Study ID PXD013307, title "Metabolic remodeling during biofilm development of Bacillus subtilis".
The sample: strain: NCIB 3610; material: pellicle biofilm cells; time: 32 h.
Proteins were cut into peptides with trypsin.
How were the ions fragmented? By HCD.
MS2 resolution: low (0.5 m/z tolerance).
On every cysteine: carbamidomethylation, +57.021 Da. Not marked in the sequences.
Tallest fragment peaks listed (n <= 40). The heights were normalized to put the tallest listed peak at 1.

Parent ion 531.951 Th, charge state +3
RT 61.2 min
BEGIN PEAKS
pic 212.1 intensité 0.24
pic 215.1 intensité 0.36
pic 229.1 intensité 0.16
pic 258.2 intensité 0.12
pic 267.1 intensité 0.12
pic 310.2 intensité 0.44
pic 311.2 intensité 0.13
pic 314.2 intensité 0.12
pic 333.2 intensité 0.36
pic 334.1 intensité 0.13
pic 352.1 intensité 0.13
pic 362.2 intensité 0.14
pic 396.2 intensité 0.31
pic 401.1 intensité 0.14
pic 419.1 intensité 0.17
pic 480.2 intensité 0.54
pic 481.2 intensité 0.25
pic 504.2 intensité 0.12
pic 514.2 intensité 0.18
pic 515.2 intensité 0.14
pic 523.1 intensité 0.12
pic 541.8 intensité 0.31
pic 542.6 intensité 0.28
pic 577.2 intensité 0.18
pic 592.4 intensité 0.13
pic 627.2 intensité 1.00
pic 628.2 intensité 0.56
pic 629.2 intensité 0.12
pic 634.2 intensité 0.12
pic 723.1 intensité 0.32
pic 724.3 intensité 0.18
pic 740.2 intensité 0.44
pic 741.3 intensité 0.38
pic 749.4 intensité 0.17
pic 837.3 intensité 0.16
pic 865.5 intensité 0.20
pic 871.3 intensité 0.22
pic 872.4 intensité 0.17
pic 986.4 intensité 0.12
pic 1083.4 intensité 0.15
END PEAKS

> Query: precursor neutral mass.
It is 1592.831 Da, since (m/z − 1.00728) × 3 gives that value.

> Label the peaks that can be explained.
333.2,y3 +GEK
480.2,y4 +F
627.2,y5 +F
314.2,y5²⁺
740.2,y6 +L
871.3,y7 +M
541.8,y9²⁺ +PN
634.2,y11²⁺ +PS
215.1,b2 +LT
723.1,b7
362.2,b7²⁺
310.2,b3-H2O

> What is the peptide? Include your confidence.
LTIPSPNMLFFGEK [very strong]

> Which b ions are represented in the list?
b2 and b7.

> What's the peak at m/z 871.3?
At m/z 871.3: y7, corresponding to the last 7 residues (MLFFGEK), charge 1+.